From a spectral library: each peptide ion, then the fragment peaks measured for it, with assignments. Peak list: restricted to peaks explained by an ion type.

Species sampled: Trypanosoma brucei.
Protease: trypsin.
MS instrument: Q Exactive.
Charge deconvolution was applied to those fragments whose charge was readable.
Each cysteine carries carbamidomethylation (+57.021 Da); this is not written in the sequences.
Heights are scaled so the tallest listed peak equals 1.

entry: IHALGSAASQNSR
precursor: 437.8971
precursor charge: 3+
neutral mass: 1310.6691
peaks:
101.072;0.16 (imm(Q)) / 110.072;0.37 (imm(H)) / 112.087;0.10 (imm(R-NH3)) / 158.093;0.10 (y1-NH3)
175.119;0.47 (y1) / 216.099;0.11 (int. GSA) / 251.150;0.26 (b2) / 262.151;0.14 (y2)
322.189;0.23 (b3) / 376.194;0.50 (y3) / 487.227;0.19 (y4-NH3) / 492.294;0.10 (b5)
504.254;0.41 (y4) / 561.318;0.28 (b6-H2O) / 579.328;0.15 (b6) / 591.285;1.00 (y5)
632.353;0.25 (b7-H2O) / 650.363;0.27 (b7) / 662.323;0.29 (y6)
//
Conf.: 99%

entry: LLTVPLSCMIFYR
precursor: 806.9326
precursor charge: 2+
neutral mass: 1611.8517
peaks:
104.054;0.02 (imm(M)) / 120.081;0.11 (imm(F)) / 136.076;0.10 (imm(Y)) / 169.134;0.01 (int. VP-CO)
173.129;0.05 (int. TV-CO) / 175.119;0.08 (y1) / 183.113;0.02 (int. TV-H2O) / 183.149;0.07 (int. PL-CO)
197.128;0.03 (int. VP) / 199.181;0.15 (a2) / 201.123;0.05 (int. TV) / 211.144;0.08 (int. PL)
215.138;0.02 (int. LT) / 227.176;0.16 (b2) / 233.165;0.02 (int. IF-CO) / 261.162;0.02 (int. IF)
298.178;0.02 (int. TVP) / 310.213;0.35 (b3-H2O) / 328.223;0.16 (b3) / 409.282;0.06 (b4-H2O)
976.439;0.08 (y7) / 1186.576;1.00 (y9)
//
Conf.: 99%